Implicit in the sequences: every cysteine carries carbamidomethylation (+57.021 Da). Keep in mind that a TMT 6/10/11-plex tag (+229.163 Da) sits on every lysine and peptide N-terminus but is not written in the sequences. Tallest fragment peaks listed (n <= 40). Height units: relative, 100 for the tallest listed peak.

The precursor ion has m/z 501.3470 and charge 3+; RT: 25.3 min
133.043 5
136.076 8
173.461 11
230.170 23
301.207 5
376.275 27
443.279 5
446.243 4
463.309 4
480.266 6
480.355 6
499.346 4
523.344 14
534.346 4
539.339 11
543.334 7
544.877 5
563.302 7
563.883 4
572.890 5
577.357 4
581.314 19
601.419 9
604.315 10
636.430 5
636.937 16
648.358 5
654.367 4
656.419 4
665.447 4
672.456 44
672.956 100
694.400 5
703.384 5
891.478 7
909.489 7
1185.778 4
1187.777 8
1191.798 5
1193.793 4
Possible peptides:
1. ALELLKK	80%
2. AIELLKK	10%
3. ALELIKK	10%
The I/L forms fit the peaks equally well.
Precursor neutral mass: 1501.019 Da
Annotation (top candidate):
133.043 5 ?
136.076 8 ?
173.461 11 ?
230.170 23 whole tag
301.207 5 b1
376.275 27 y1
443.279 5 ?
446.243 4 ?
463.309 4 ?
480.266 6 ?
480.355 6 y4++
499.346 4 ?
523.344 14 ?
534.346 4 ?
539.339 11 ?
543.334 7 b3
544.877 5 y5++
563.302 7 ?
563.883 4 b6++
572.890 5 ?
577.357 4 ?
581.314 19 ?
601.419 9 y6++
604.315 10 ?
636.430 5 ?
636.937 16 ?
648.358 5 ?
654.367 4 ?
656.419 4 b4
665.447 4 ?
672.456 44 ?
672.956 100 ?
694.400 5 ?
703.384 5 ?
891.478 7 ?
909.489 7 ?
1185.778 4 ?
1187.777 8 ?
1191.798 5 ?
1193.793 4 ?

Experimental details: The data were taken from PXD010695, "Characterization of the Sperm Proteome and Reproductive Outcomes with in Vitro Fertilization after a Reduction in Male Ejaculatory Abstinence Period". Sample organism: Homo sapiens. Conditions of this sample: material: sperm from semen; clinical group: normal. Digestion: trypsin. Acquired on Orbitrap Fusion with HCD.